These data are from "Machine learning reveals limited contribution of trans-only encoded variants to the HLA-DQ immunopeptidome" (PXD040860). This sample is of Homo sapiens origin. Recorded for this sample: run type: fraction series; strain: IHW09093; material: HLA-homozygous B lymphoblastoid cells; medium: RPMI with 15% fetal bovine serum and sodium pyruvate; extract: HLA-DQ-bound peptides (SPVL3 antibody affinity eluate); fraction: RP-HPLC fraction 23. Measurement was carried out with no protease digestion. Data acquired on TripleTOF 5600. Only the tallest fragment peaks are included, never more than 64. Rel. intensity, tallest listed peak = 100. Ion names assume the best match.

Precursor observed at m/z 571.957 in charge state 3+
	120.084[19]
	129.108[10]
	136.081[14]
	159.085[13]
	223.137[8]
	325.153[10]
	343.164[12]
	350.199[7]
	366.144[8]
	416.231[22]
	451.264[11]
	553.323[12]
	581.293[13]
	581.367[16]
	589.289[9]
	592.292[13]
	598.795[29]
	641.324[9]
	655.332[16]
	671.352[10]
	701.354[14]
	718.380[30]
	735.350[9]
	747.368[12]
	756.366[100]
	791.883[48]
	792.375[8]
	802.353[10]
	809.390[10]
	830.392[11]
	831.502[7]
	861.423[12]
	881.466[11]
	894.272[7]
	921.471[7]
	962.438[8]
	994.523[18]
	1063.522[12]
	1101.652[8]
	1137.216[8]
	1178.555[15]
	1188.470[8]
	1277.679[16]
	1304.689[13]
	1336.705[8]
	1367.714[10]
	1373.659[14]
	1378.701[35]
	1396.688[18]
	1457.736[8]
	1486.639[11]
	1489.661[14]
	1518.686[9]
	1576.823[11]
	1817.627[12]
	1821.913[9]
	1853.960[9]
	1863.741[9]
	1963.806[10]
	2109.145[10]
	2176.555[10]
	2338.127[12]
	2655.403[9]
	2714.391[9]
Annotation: b3-H2O+ at 350.199 | b7++ at 416.231 | b10++ at 598.795 | b11++ at 655.332 | b6-NH3+ at 701.354 | b6+ at 718.380 | b13-H2O++ at 747.368 | b13++ at 756.366 | b14++ at 791.883 | b8+ at 994.523 | b9-H2O+ at 1063.522 | b10-H2O+ at 1178.555 | b12-H2O+ at 1378.701 | b12+ at 1396.688
Interpretation: NPRVNHLYSDLSDAL
Estimated confidence: 0.99
Monoisotopic mass: 1712.8482 Da; Share of listed intensity explained: 42%; Cleavages seen: 8 of 14; Protein's organism: Homo sapiens; Measured neutral mass: 1712.849 Da